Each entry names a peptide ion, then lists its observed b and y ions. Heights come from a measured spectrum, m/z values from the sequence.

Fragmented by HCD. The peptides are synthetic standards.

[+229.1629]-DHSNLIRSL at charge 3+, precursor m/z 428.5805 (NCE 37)
110.071 49 imm H
132.102 3 y1+
219.134 7 y2+
241.632 64 b2++
244.663 1 y4++
285.148 17 b3++
342.169 22 b4++
345.197 100 b1+
375.235 41 y3+
398.711 5 b5++
482.256 49 b2+
488.319 61 y4+
569.288 6 b3+
601.403 32 y5+
683.331 7 b4+
715.446 23 y6+
796.415 1 b5+
802.478 11 y7+

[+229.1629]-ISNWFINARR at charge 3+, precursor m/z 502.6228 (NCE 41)
175.119 55 y1+
201.632 2 y3++
258.654 3 y4++
315.196 4 y5++
331.220 2 y2+
343.254 25 b1+
388.730 4 y6++
430.286 33 b2+
481.770 4 y7++
538.791 3 y8++
544.329 100 b3+
582.307 11 y9++
629.384 10 y5+
666.375 2 b9++
730.409 32 b4+
776.453 5 y6+
877.477 8 b5+
962.532 2 y7+
1104.604 2 b7+
1163.607 2 y9+
1175.641 1 b8+

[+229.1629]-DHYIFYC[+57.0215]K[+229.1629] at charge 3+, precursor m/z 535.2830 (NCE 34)
241.632 11 b2++
268.657 7 y2++
323.163 78 b3++
345.197 8 b1+
350.189 9 y3++
376.276 37 y1+
379.705 45 b4++
423.723 3 y4++
453.240 14 b5++
482.256 100 b2+
536.306 89 y2+
645.319 65 b3+
699.370 55 y3+
758.403 22 b4+
846.438 45 y4+
905.472 6 b5+
959.522 3 y5+

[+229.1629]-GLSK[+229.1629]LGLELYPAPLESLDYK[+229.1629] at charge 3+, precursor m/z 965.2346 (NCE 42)
287.192 6 b1+
376.276 22 y1+
384.229 1 y4++
400.276 5 b2+
422.786 7 b4++
479.328 7 b5++
487.308 4 b3+
507.839 23 b6++
539.339 49 y2+
564.381 25 b7++
597.334 1 y8++
628.903 100 b8++
654.366 15 y3+
685.445 26 b9++
766.976 7 b10++
767.450 9 y4+
844.566 5 b4+
854.482 10 y5+
957.650 3 b5+
983.525 6 y6+
1014.671 4 b6+
1096.609 2 y7+
1127.755 3 b7+
1193.661 7 y8+
1256.798 7 b8+
1264.699 1 y9+
1361.751 3 y10+
1369.882 2 b9+